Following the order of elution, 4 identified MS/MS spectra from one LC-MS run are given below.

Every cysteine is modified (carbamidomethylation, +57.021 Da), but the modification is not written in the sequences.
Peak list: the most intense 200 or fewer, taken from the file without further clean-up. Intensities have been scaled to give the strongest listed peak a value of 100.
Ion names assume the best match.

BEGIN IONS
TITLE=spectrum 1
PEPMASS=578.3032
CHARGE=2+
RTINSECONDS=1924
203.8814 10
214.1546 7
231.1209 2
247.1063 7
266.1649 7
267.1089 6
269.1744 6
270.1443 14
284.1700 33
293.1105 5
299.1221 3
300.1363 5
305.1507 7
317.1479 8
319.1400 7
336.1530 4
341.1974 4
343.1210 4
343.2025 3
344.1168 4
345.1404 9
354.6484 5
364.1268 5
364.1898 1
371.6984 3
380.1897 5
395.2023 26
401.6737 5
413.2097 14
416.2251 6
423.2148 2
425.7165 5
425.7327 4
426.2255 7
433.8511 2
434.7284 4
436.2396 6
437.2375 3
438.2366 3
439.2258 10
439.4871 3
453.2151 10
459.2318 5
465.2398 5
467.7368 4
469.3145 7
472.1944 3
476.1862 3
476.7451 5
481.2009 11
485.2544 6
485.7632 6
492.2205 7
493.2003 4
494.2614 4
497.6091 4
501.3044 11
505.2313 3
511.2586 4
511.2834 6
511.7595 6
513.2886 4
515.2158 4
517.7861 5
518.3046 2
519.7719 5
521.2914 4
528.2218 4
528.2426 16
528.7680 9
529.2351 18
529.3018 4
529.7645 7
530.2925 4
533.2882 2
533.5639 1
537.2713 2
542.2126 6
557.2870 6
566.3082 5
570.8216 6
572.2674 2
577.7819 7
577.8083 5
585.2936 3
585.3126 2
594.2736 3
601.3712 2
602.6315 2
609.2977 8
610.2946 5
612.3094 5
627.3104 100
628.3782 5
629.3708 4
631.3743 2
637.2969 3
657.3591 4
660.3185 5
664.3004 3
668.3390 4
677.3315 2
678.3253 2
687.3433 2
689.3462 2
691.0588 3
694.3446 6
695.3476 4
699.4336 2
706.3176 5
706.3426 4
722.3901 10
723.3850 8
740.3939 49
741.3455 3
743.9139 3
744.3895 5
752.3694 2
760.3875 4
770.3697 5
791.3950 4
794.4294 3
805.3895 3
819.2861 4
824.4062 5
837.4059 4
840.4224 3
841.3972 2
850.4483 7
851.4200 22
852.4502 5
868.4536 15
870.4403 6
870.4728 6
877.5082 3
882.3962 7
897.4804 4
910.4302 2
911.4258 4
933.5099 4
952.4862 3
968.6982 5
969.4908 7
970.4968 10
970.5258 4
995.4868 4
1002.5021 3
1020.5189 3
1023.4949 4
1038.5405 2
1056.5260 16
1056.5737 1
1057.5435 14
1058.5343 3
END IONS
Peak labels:
- 267.1089: int EH
- 270.1443: b3-H2O+
- 284.1700: y2+
- 305.1507: y5-H2O++
- 317.1479: int STQ
- 395.2023: y3-H2O+
- 413.2097: y3+
- 425.7165: y7-H2O++
- 434.7284: y7++
- 476.7451: y8-NH3++
- 481.2009: int VDEH
- 485.2544: y8++
- 501.3044: a5+
- 511.2834: b5-H2O+
- 519.7719: y9-H2O++
- 528.2426: y4+
- 528.7680: y9++
- 529.3018: b5+
- 609.2977: y5-H2O+
- 627.3104: y5+
- 628.3782: b6+
- 722.3901: y6-H2O+
- 740.3939: y6+
- 850.4483: y7-H2O+
- 851.4200: y7-NH3+
- 868.4536: y7+
- 952.4862: y8-NH3+
- 969.4908: y8+
- 1038.5405: y9-H2O+
- 1056.5260: y9+
ID: VSTQIVDEHK
Confidence: confident, 99%
Mods: none; Calculated mass: 1154.5932 Da; Organism: Schizosaccharomyces pombe; Stretches of unproven order: H9-K10

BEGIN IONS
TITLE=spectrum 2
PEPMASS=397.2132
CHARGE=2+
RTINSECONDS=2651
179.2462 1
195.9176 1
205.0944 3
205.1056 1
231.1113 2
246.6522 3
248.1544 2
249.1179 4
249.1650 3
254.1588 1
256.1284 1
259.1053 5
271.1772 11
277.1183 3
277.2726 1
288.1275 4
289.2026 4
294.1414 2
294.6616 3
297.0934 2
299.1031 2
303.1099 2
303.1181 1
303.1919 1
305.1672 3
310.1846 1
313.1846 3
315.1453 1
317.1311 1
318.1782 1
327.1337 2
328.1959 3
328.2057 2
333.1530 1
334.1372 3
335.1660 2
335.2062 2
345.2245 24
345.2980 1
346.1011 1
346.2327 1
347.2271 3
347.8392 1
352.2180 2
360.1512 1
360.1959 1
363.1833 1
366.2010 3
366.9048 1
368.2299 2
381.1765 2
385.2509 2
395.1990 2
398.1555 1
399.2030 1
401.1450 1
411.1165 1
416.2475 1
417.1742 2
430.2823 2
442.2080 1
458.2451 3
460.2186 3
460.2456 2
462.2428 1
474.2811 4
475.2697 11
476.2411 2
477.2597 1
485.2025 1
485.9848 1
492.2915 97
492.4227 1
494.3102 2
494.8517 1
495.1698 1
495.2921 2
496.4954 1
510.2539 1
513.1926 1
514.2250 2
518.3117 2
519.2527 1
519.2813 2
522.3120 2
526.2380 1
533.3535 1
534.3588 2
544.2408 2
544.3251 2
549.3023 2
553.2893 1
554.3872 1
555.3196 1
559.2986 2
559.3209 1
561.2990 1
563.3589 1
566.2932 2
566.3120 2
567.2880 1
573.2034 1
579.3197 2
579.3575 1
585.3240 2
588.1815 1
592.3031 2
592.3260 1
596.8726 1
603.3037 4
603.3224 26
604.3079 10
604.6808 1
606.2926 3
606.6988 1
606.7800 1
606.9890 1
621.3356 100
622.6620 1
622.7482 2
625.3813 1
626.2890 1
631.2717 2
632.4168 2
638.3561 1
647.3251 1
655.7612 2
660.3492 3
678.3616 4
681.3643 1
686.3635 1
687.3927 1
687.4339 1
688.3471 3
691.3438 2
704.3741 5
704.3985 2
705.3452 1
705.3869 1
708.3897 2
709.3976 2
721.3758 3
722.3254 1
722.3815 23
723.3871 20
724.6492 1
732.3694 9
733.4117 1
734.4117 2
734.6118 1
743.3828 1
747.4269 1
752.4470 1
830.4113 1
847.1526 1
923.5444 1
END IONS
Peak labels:
- 246.6522: y4++
- 259.1053: int EF-H2O
- 271.1772: y2-NH3+
- 277.1183: int EF
- 328.1959: y3-NH3+
- 334.1372: int EFG
- 345.2245: y3+
- 474.2811: y4-H2O+
- 475.2697: y4-NH3+
- 492.2915: y4+
- 603.3224: y5-H2O+
- 604.3079: y5-NH3+
- 621.3356: y5+
- 704.3741: y6-H2O+
- 722.3815: y6+
- 723.3871: y6+ iso1
ID: ATEFGIR
Confidence: confident, 98%
Mods: none; Calculated mass: 792.4130 Da; Organism: Schizosaccharomyces pombe; Stretches of unproven order: G5-R7

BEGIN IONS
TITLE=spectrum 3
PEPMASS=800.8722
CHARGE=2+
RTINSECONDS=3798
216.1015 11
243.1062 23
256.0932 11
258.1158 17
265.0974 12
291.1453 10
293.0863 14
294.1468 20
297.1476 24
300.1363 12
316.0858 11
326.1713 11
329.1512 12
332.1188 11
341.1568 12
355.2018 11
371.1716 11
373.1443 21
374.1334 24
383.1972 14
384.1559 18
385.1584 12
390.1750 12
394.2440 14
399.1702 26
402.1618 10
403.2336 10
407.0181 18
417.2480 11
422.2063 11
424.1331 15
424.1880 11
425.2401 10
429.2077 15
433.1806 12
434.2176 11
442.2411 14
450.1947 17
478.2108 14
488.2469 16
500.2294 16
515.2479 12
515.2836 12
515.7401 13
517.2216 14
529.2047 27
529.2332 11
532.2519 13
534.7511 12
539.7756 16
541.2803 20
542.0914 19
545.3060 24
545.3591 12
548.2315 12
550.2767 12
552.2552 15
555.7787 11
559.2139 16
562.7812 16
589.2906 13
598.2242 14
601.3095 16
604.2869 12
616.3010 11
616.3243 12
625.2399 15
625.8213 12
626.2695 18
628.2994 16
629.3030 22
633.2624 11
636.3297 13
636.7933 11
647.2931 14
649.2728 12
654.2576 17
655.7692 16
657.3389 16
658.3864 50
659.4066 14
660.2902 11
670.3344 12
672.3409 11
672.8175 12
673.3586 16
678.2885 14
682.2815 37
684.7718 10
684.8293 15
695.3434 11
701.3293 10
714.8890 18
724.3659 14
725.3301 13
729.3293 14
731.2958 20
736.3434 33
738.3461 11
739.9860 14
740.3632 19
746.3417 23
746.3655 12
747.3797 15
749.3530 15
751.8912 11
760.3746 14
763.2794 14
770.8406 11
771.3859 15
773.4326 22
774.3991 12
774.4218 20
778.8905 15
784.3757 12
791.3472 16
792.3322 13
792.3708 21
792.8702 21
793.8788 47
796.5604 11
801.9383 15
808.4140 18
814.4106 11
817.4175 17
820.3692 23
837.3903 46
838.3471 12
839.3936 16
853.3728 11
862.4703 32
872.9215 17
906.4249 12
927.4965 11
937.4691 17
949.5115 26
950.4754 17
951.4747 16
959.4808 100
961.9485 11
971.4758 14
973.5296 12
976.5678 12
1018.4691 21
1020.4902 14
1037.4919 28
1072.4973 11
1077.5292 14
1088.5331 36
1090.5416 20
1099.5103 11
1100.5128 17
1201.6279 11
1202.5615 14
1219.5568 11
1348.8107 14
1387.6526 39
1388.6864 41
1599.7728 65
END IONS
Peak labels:
- 243.1062: b3+
- 294.1468: y2+
- 422.2063: y3+
- 532.2519: y4-H2O+
- 633.2624: b7-H2O+
- 672.3409: y5-CH4SO+
- 736.3434: y5+
- 746.3417: b8-H2O+
- 820.3692: y6-NH3+
- 837.3903: y6+
- 950.4754: y7+
- 951.4747: y7+ iso1
- 1020.4902: y8-NH3+
- 1037.4919: y8+
ID: GANSSFSLTWQQM(ox)K
Confidence: probable, 90%
Mods: oxidation on M13; Calculated mass: 1599.7351 Da; Organism: Schizosaccharomyces pombe; Stretches of unproven order: G1-N3, S4-F6, W10-Q11, M13-K14

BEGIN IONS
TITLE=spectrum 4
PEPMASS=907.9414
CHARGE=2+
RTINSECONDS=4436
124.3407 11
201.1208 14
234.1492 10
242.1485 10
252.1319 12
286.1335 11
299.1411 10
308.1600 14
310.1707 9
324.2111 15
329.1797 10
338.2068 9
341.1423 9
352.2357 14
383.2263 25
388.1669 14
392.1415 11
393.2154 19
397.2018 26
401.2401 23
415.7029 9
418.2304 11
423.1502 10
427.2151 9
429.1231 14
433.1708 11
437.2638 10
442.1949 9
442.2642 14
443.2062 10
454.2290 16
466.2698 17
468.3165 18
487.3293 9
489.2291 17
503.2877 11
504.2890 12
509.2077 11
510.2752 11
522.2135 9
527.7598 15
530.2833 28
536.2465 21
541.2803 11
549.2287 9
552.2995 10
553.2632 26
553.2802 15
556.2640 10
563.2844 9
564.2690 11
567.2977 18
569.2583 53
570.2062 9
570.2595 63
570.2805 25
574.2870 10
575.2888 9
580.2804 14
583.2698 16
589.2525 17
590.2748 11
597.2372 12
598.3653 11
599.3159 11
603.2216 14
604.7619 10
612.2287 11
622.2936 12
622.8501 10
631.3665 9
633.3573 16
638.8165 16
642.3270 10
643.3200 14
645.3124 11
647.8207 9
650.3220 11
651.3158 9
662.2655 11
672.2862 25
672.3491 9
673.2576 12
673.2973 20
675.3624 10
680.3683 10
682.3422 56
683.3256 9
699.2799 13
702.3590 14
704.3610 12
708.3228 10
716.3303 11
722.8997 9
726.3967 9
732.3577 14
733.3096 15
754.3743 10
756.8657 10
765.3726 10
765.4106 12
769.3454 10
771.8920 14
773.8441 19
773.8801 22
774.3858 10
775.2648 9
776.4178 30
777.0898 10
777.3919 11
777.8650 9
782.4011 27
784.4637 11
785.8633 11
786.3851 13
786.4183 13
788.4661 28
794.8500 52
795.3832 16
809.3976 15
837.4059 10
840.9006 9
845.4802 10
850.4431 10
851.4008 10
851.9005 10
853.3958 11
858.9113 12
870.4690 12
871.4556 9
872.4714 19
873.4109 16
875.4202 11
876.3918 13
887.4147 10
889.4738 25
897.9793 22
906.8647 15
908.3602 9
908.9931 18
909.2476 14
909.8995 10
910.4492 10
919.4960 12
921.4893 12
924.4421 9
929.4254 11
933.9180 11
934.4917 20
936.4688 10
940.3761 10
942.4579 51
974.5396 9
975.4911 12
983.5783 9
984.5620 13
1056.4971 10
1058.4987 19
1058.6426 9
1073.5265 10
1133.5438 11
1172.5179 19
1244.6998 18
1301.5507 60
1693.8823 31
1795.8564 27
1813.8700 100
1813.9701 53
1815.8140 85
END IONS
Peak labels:
- 234.1492: y2+
- 383.2263: b4-H2O+
- 397.2018: y3+
- 401.2401: b4+
- 423.1502: int DGYS
- 454.2290: y4+
- 569.2583: y5+
- 682.3422: y6+
- 785.8633: y14-H2O++
- 794.8500: y14++
- 851.4008: y15++
- 851.9005: y15++ iso1
- 873.4109: b8+
- 924.4421: y8-H2O+
- 942.4579: y8+
- 1133.5438: b10+
- 1172.5179: y10+
- 1301.5507: y11+
ID: IISSLEDDPYIDGYSK
Confidence: confident, 99%
Mods: none; Calculated mass: 1813.8622 Da; Organism: Schizosaccharomyces pombe; Stretches of unproven order: P9-Y10, S15-K16

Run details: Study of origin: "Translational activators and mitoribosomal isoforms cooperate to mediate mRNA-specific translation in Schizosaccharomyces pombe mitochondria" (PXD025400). Organism(s): Schizosaccharomyces pombe 927. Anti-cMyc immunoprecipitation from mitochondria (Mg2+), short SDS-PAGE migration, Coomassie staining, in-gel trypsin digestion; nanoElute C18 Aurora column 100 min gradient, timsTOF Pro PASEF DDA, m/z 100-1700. Recorded for this sample: material: mitochondria; extract: anti-cMyc immunoprecipitate. Peptides were generated by digestion with trypsin. Instrument for these spectra: timsTOF Pro.